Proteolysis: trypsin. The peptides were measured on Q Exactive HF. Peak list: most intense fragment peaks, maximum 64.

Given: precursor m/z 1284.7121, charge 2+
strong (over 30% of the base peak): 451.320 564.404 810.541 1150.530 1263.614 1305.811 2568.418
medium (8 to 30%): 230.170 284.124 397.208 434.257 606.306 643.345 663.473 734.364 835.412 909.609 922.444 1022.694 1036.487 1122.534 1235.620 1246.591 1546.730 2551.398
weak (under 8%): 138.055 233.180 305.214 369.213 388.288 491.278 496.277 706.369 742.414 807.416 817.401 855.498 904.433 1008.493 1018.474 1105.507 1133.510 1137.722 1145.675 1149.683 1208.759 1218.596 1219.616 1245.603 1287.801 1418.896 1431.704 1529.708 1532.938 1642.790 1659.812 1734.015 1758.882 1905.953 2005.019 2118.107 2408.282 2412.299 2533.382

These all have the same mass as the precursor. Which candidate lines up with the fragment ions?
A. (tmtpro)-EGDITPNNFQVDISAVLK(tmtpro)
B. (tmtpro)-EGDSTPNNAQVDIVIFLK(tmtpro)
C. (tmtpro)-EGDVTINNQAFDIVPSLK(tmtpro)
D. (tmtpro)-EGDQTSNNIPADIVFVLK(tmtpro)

Select D ((tmtpro)-EGDQTSNNIPADIVFVLK(tmtpro)). Matching b and y ions: 9 for A, 7 for B, 7 for C and 28 for D.

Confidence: firm, 99%
Matched peaks:
| m/z | ion |
|---|---|
| 451.320 | y1 |
| 564.404 | y2 |
| 663.473 | y3 |
| 810.541 | y4 |
| 909.609 | y5 |
| 1022.694 | y6 |
| 1137.722 | y7 |
| 1208.759 | y8 |
| 1305.811 | y9 |
| 1418.896 | y10 |
| 1532.938 | y11 |
| 1734.015 | y13 |
| 434.257 | b1 |
| 491.278 | b2 |
| 606.306 | b3 |
| 734.364 | b4 |
| 835.412 | b5 |
| 922.444 | b6 |
| 1036.487 | b7 |
| 1150.530 | b8 |
| 1263.614 | b9 |
| 1431.704 | b11 |
| 1546.730 | b12 |
| 1659.812 | b13 |
| 1758.882 | b14 |
| 1905.953 | b15 |
| 2005.019 | b16 |
| 2118.107 | b17 |
| 1287.801 | y9-H2O |
| 817.401 | b5-H2O |
| 904.433 | b6-H2O |
| 1018.474 | b7-H2O |
| 1133.510 | b8-NH3 |
| 1245.603 | b9-H2O |
| 1246.591 | b9-NH3 |
| 1529.708 | b12-NH3 |
| 1642.790 | b13-NH3 |
| 706.369 | a4 |
| 807.416 | a5 |
| 1008.493 | a7 |
| 1122.534 | a8 |
| 1235.620 | a9 |
| 2568.418 | precursor |
| 284.124 | int. PAD |
| 397.208 | int. IPAD |
| 496.277 | int. PADIV |
| 643.345 | int. PADIVF |
| 305.214 | intact tag |